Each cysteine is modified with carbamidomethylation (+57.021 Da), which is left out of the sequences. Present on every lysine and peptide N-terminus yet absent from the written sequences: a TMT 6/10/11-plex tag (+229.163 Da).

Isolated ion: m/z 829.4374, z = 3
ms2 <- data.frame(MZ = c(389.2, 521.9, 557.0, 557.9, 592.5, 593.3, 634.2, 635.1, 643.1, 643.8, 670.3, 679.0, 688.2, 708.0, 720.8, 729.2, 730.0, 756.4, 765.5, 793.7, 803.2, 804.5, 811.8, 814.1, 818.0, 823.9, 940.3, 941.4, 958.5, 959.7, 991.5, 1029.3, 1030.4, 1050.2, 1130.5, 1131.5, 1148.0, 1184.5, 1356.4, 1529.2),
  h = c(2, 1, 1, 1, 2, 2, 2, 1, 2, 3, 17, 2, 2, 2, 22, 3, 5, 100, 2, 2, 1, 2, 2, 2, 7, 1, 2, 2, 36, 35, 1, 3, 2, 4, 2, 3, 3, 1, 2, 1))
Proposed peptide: GALGCPQEAATATAPGSGTAVTLR 90%
Theoretical neutral mass: 2485.2798 Da; Precursor error: +4.3 ppm; Bond coverage: 3 of 23; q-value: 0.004; From protein: Calcium/manganese antiporter SLC30A10 (Slc30a10, Q3UVU3); Position in protein: 163-186; Precursor neutral mass: 2485.290 Da
Fragment assignments:
| m/z | ion |
|---|---|
| 720.8 | b13-H2O++ or b13-NH3++ |
| 729.2 | b13++ |
| 940.3 | y10-H2O |
| 941.4 | y10-H2O 13C |
| 958.5 | y10 |
| 1029.3 | y11 |
| 1030.4 | y11 13C |
| 1130.5 | y12 |

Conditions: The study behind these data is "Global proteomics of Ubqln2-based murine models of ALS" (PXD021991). The study covers Homo sapiens and Mus musculus. Sample details: material: hippocampus; tmt channels: Ubqln2 knockout and wild type littermates mixed; method: TMT10-plex SPS-MS3, Orbitrap Fusion; fraction: 3. Proteins were proteolysed with trypsin. Peptide fragmentation: CID. Fragments were measured at unit resolution, so match them within 0.5 m/z.